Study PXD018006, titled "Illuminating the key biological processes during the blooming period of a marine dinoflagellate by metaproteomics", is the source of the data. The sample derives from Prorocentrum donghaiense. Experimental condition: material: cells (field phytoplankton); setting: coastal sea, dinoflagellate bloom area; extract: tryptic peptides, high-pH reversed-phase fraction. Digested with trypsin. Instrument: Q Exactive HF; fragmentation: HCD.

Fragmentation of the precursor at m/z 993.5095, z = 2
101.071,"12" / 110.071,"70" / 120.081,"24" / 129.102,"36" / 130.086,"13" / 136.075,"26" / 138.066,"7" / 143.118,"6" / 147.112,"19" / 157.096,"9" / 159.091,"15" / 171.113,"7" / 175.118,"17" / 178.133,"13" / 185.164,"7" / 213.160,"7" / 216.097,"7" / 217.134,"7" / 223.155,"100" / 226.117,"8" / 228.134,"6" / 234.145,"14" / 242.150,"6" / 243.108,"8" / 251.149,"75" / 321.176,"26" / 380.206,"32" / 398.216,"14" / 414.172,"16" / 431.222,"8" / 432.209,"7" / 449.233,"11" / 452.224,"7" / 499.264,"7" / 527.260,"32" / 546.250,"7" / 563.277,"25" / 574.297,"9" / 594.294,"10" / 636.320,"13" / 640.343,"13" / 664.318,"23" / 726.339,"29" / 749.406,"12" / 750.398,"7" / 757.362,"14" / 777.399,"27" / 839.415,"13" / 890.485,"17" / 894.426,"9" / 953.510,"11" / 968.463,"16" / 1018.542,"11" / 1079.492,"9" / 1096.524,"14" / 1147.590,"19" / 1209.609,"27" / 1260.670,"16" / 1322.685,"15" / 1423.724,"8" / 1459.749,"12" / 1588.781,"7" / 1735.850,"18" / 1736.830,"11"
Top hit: unknown